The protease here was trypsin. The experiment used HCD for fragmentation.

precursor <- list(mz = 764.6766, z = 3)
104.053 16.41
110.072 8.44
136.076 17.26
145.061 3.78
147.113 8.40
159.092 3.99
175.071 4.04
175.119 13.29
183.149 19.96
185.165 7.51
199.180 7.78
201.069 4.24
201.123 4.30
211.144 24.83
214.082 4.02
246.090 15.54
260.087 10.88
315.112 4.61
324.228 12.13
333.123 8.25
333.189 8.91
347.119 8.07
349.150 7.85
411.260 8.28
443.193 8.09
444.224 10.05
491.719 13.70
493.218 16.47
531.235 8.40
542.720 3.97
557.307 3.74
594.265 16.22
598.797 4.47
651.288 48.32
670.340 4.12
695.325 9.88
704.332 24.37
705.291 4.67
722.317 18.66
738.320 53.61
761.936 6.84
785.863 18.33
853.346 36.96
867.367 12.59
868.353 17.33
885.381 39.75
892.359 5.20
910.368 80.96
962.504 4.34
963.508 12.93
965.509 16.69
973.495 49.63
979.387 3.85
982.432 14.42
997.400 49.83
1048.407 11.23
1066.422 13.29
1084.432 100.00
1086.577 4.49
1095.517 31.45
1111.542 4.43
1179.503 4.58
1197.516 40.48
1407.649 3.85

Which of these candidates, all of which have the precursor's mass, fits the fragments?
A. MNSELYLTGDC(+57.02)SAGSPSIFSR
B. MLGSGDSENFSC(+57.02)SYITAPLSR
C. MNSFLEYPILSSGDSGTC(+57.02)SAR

It is C, MNSFLEYPILSSGDSGTC(+57.02)SAR. Matched b and y ions per candidate: 4 for A, 1 for B and 21 for C.

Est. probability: 0.90
Interpreted peaks: 1084.432 -> y11, 910.368 -> y9, 738.320 -> y7, 997.400 -> y10, 651.288 -> y6, 1197.516 -> y12, 885.381 -> b7, 853.346 -> y8, 1095.517 -> b9, 211.144 -> internal PI, 704.332 -> y14²⁺, 183.149 -> internal PI-CO, 722.317 -> b6, 785.863 -> y15²⁺, 868.353 -> b7-NH3, 136.076 -> Y immonium, 493.218 -> y4, 104.053 -> M immonium, 594.265 -> y5, 246.090 -> b2, 982.432 -> b8, 175.119 -> y1, 1066.422 -> y11-H2O, 867.367 -> b7-H2O, 324.228 -> internal PIL, 260.087 -> internal SGD, 695.325 -> y14-H2O²⁺, 333.189 -> y3, 411.260 -> internal PILS, 333.123 -> b3, 347.119 -> internal SSGD, 349.150 -> internal NSF, 892.359 -> y9-H2O, 705.291 -> b6-NH3, 315.112 -> b3-H2O, 1179.503 -> y12-H2O, 201.123 -> internal LS, 175.071 -> internal SS, 542.720 -> y11²⁺, 1407.649 -> y14, 979.387 -> y10-H2O, 145.061 -> internal SG